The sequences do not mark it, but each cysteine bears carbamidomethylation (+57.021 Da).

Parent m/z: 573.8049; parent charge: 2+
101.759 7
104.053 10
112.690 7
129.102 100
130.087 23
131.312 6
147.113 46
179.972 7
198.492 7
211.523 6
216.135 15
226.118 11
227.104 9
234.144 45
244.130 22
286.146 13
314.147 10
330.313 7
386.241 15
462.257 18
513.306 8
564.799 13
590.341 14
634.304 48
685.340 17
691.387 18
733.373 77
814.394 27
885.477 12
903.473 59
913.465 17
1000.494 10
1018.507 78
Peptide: KDGIVGDEVSK
Certainty: confident
Molecular formula: C48H83N13O19; Theoretical neutral mass: 1145.5928 Da; Mass error: +2.1 ppm; Cleavages seen: 8 of 10; Organism: Saccharomyces cerevisiae; Precursor neutral mass: 1145.595 Da
Assignments: 147.113 is y1 | 234.144 is y2 | 462.257 is y4 | 634.304 is y6 | 733.373 is y7 | 903.473 is y9 | 1018.507 is y10 | 244.130 is b2 | 513.306 is b5 | 685.340 is b7 | 814.394 is b8 | 913.465 is b9 | 1000.494 is b10 | 129.102 is y1-H2O | 130.087 is y1-NH3 | 885.477 is y9-H2O | 226.118 is b2-H2O | 227.104 is b2-NH3 | 216.135 is a2 | 564.799 is parent-H2O++

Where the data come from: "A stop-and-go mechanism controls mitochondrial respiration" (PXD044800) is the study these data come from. Sample organism: Saccharomyces cerevisiae. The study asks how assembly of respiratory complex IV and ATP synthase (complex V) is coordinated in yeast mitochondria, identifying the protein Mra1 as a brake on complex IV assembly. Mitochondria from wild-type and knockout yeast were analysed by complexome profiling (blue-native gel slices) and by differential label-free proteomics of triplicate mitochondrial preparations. Conditions of this sample: material: mitochondria. Digest: trypsin. Mass spectrometer used: Orbitrap Exploris 480.